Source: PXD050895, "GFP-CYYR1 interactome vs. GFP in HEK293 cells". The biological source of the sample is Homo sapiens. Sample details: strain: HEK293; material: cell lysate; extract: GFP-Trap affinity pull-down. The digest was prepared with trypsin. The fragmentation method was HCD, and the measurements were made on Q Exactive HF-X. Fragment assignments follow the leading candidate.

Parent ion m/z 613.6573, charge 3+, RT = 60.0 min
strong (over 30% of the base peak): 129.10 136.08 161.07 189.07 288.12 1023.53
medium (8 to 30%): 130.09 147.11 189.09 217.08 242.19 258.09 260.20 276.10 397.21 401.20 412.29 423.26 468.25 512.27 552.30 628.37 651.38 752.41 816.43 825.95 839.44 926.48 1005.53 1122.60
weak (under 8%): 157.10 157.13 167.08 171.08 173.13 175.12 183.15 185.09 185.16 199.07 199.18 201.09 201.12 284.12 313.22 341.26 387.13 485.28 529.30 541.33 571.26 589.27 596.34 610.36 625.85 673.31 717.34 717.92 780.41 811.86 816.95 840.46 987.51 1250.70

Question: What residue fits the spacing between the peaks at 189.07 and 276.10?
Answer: It works out to 87.03, which fits serine (S) (residue mass 87.03).

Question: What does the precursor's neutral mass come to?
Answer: The expression (m/z − 1.00728) × 3 evaluates to 1837.950 Da.

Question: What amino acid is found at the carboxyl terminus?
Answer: Lysine (K).

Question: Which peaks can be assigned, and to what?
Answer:
m/z 147.11: y1
m/z 260.20: y2
m/z 423.26: y3
m/z 552.30: y4
m/z 651.38: y5
m/z 752.41: y6
m/z 839.44: y7
m/z 926.48: y8
m/z 1023.53: y9
m/z 512.27: y9²⁺
m/z 1122.60: y10
m/z 1250.70: y11
m/z 625.85: y11²⁺
m/z 717.92: y13²⁺
m/z 825.95: y15²⁺
m/z 189.07: b2
m/z 276.10: b3
m/z 589.27: b6
m/z 816.43: b8
m/z 129.10: y1-H2O
m/z 130.09: y1-NH3
m/z 242.19: y2-H2O
m/z 1005.53: y9-H2O
m/z 816.95: y15-H2O²⁺
m/z 258.09: b3-H2O
m/z 387.13: b4-H2O
m/z 571.26: b6-H2O
m/z 161.07: a2
m/z 157.10: internal PS-CO
m/z 167.08: internal PS-H2O
m/z 171.08: internal ST-H2O
m/z 173.13: internal TV-CO
m/z 185.09: internal PS
m/z 189.09: internal ST
m/z 199.07: internal SE-H2O
m/z 201.09: internal EA
m/z 201.12: internal TV
m/z 217.08: internal SE
m/z 288.12: internal SEA
m/z 313.22: internal ALK
m/z 341.26: internal LKV
m/z 401.20: internal SEAL
m/z 412.29: internal ALKV
m/z 136.08: immonium Y

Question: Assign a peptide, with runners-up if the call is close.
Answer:
1. GMSEALKVPSSTVEYLK - 99%

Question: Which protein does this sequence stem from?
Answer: Mth938 domain-containing protein (AAMDC, Q9H7C9), residues 70 to 86.